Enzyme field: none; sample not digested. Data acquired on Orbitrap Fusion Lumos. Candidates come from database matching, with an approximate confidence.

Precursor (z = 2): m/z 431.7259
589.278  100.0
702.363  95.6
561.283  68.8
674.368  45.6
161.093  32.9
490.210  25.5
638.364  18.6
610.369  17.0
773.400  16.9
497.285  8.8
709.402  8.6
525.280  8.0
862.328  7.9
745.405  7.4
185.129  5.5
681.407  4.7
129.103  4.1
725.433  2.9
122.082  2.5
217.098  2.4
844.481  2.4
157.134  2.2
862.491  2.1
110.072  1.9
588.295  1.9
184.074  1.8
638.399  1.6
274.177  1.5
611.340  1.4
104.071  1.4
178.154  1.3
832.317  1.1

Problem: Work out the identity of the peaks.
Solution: 157.134 [internal IA-28] | 161.093 [y2] | 185.129 [internal IA] | 274.177 [y3] | 490.210 [b4] | 525.280 [b5-64] | 561.283 [a5] | 589.278 [b5] | 638.364 [b6-64] | 674.368 [a6] | 702.363 [b6] | 709.402 [b7-64] | 745.405 [a7] | 773.400 [b7]

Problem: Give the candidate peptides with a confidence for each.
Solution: REM[+15.9949]GVIAA
Confidence: 98%